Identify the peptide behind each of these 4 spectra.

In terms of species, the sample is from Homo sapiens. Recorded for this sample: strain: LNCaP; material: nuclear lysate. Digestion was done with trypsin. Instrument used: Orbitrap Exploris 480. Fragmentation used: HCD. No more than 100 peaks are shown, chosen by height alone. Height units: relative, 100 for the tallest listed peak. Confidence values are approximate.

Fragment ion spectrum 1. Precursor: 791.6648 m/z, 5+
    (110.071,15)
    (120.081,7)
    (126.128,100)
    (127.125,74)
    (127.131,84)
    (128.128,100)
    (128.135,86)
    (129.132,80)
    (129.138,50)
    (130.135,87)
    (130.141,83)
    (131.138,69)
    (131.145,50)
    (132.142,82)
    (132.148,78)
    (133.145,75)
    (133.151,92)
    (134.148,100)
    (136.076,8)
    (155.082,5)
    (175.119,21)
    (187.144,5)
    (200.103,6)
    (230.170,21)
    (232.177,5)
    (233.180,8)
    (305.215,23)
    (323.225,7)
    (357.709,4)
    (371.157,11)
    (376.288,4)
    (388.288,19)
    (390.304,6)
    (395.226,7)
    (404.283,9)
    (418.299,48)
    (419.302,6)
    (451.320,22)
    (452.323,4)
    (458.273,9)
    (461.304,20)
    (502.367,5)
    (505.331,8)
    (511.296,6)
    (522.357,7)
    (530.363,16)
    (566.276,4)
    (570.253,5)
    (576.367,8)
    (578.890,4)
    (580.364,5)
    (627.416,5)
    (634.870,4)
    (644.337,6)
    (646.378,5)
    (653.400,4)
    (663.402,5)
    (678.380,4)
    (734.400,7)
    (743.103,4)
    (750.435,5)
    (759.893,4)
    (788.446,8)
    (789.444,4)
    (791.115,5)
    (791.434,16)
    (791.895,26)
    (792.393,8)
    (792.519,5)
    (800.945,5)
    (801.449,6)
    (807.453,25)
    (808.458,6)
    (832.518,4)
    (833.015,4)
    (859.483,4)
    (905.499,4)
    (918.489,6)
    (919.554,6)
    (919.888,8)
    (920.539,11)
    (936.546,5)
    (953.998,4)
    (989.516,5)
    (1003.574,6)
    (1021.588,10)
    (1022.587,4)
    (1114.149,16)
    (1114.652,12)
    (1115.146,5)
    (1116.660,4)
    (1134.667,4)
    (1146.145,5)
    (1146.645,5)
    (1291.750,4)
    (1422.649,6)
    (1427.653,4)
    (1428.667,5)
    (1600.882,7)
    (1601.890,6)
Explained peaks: y1 = 175.119; y4 = 566.276; y8²⁺ = 678.380; y14²⁺ = 1146.145; b1 = 404.283; b2 = 505.331; b3 = 576.367; b4 = 663.402; b5 = 750.435; b6 = 807.453; b7 = 920.539; b8 = 1021.588; b9 = 1134.667; b11²⁺ = 832.518; y8-CH4SO = 1291.750; y8-CH4SO²⁺ = 646.378; y11-CH4SO = 1600.882; y14-CH4SO²⁺ = 1114.149; b8-H2O = 1003.574; b9-H2O = 1116.660; a1 = 376.288; internal-PK(+304.21)P = 627.416; internal-PPK(+304.21)PPD = 936.546; Imm-Y = 136.076; tag ion = 305.215; reporter = 126.128; reporter = 127.125; reporter = 127.131; reporter = 128.128; reporter = 128.135; reporter = 129.132; reporter = 129.138; reporter = 130.135; reporter = 130.141; reporter = 131.138; reporter = 131.145; reporter = 132.142; reporter = 132.148; reporter = 133.145; reporter = 133.151; reporter = 134.148; b6+i = 808.458; b11²⁺+i = 833.015; b8+i = 1022.587; y14-CH4SO²⁺+i = 1114.652; y14-CH4SO²⁺+2i = 1115.146; y14²⁺+i = 1146.645; y11-CH4SO+i = 1601.890
Peptide: (+304.21)-VTASSGITIPK(+304.21)PPK(+304.21)PPDK(+304.21)PLM(+15.99)PYMR (high, 85%) or (+304.21)-VTASSGITIPK(+304.21)PPK(+304.21)PPDK(+304.21)PLMPYM(+15.99)R (very low, 10%)
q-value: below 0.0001

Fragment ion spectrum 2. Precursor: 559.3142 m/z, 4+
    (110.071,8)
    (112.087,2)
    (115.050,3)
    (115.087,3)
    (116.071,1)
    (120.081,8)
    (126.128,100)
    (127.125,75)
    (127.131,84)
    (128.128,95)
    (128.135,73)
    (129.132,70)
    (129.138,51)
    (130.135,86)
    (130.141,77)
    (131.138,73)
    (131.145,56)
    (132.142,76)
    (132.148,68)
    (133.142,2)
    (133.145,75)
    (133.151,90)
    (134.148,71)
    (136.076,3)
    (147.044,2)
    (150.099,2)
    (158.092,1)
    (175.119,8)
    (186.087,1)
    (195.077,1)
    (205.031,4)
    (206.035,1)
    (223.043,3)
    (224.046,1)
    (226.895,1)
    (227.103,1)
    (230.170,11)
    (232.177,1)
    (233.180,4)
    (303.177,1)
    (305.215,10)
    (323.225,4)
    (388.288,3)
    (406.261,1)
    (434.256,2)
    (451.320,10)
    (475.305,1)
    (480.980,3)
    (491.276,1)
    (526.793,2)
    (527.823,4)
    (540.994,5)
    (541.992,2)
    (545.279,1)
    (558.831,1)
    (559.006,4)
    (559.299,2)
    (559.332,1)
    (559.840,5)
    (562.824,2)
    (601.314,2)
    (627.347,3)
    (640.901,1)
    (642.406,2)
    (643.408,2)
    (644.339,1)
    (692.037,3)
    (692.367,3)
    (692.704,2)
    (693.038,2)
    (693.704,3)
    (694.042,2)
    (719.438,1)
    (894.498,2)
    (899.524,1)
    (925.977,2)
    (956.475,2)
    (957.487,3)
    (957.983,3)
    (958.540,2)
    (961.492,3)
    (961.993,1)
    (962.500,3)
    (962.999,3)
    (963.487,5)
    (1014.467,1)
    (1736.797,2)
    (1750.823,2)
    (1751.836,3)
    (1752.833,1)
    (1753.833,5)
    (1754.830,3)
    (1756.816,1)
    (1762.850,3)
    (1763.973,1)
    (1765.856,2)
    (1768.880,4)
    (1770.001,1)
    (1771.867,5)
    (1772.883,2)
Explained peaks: y1 = 451.320; y5²⁺ = 491.276; b1 = 434.256; b4²⁺ = 562.824; b5²⁺ = 627.347; y3-NH3 = 719.438; a1 = 406.261; Imm-R-NH3 = 112.087; tag ion = 305.215; reporter = 126.128; reporter = 127.125; reporter = 127.131; reporter = 128.128; reporter = 128.135; reporter = 129.132; reporter = 129.138; reporter = 130.135; reporter = 130.141; reporter = 131.138; reporter = 131.145; reporter = 132.142; reporter = 132.148; reporter = 133.142; reporter = 133.145; reporter = 133.151; reporter = 134.148
Peptide: (+304.21)-EK(+304.21)EEEMNREK(+304.21) (high, 90%)
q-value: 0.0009

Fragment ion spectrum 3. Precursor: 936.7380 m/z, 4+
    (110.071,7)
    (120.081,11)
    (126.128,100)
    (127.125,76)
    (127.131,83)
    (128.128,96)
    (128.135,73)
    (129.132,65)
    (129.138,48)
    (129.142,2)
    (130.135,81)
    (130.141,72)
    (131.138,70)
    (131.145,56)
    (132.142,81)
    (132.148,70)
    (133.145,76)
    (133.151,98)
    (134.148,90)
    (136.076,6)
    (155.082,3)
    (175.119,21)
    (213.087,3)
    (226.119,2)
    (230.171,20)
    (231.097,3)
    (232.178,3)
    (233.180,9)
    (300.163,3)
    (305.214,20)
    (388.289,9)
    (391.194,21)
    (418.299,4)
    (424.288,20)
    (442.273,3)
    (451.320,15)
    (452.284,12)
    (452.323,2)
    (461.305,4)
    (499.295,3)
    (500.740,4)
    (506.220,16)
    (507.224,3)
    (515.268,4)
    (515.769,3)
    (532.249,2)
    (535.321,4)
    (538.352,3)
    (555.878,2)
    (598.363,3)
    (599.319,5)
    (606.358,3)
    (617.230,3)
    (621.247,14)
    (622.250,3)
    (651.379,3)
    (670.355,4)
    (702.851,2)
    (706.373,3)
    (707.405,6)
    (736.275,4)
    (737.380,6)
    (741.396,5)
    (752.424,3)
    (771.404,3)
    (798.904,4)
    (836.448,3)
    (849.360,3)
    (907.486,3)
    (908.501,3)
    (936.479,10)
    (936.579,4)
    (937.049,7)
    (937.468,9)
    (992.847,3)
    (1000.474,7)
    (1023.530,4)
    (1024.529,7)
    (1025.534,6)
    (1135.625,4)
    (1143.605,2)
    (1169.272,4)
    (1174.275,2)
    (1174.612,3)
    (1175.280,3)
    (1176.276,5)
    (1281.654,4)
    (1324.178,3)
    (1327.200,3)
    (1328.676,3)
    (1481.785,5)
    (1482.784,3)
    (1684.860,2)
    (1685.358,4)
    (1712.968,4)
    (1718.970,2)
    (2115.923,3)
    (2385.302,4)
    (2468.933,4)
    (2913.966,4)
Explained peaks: y1 = 175.119; y3 = 391.194; y4 = 506.220; y5 = 621.247; y6 = 736.275; y7 = 849.360; y8 = 1281.654; y10 = 1481.785; y10²⁺ = 741.396; y11²⁺ = 798.904; y14²⁺ = 1135.625; b1 = 452.284; b2 = 599.319; b3 = 670.355; b4 = 771.404; b6 = 1000.474; b2-CH4SO = 535.321; b3-CH4SO = 606.358; b4-CH4SO = 707.405; b6-CH4SO = 936.479; a1 = 424.288; Imm-F = 120.081; tag ion = 305.214; reporter = 126.128; reporter = 127.125; reporter = 127.131; reporter = 128.128; reporter = 128.135; reporter = 129.132; reporter = 129.138; reporter = 129.142; reporter = 130.135; reporter = 130.141; reporter = 131.138; reporter = 131.145; reporter = 132.142; reporter = 132.148; reporter = 133.145; reporter = 133.151; reporter = 134.148; y4+i = 507.224; y5+i = 622.250; y10+i = 1482.784
Peptide: (+304.21)-FM(+15.99)ATNDLMTELQK(+304.21)DSIK(+304.21)LDDDSER (very high, 99%)
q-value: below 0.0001

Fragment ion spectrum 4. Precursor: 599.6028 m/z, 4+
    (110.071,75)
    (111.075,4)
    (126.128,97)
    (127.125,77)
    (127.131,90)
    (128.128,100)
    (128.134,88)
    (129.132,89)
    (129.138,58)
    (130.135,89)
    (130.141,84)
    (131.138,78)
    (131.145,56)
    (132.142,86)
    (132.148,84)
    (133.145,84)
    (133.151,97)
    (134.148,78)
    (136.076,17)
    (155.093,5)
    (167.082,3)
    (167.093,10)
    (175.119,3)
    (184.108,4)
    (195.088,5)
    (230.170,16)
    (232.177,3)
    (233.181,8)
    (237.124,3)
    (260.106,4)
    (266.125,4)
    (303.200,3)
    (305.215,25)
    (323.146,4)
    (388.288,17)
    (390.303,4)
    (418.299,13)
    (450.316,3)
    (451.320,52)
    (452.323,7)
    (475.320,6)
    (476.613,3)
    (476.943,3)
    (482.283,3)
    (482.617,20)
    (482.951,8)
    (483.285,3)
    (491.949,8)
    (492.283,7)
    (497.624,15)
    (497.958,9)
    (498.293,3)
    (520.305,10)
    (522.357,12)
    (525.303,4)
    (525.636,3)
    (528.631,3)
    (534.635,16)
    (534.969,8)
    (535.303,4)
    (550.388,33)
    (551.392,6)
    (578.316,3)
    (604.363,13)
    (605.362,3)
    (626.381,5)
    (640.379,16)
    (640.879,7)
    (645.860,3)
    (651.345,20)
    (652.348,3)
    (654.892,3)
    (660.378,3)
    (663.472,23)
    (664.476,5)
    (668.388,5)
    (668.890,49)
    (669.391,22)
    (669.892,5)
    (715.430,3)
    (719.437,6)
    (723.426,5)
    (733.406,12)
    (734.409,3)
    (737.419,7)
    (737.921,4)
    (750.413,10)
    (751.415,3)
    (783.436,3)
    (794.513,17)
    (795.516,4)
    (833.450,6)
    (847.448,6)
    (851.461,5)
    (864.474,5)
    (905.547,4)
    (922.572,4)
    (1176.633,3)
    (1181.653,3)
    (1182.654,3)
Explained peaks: y1 = 451.320; y2 = 550.388; y3 = 663.472; y4 = 794.513; y5 = 922.572; b1 = 418.299; b2 = 475.320; b3 = 604.363; b4 = 733.406; b5 = 847.448; b6²⁺ = 640.379; b7²⁺ = 668.890; b8²⁺ = 737.419; b8³⁺ = 491.949; b9³⁺ = 534.635; b10³⁺ = 578.316; y5-NH3 = 905.547; b7-NH3²⁺ = 660.378; a1 = 390.303; internal-GH-CO = 167.093; internal-GH = 195.088; internal-QM = 260.106; internal-HQ = 266.125; internal-GHQ = 323.146; Imm-H = 110.071; tag ion = 305.215; reporter = 126.128; reporter = 127.125; reporter = 127.131; reporter = 128.128; reporter = 128.134; reporter = 129.132; reporter = 129.138; reporter = 130.135; reporter = 130.141; reporter = 131.138; reporter = 131.145; reporter = 132.142; reporter = 132.148; reporter = 133.145; reporter = 133.151; reporter = 134.148; Imm-H+i = 111.075; y1+i = 452.323; b8³⁺+i = 492.283; b9³⁺+i = 534.969; b9³⁺+2i = 535.303; y2+i = 551.392; b3+i = 605.362; b6²⁺+i = 640.879; y3+i = 664.476; b7²⁺+i = 669.391; b7²⁺+2i = 669.892; b4+i = 734.409; b8²⁺+i = 737.921; y4+i = 795.516
Peptide: (+304.21)-LGEENK(+304.21)GHQMLVK(+304.21) (very high, 99%)
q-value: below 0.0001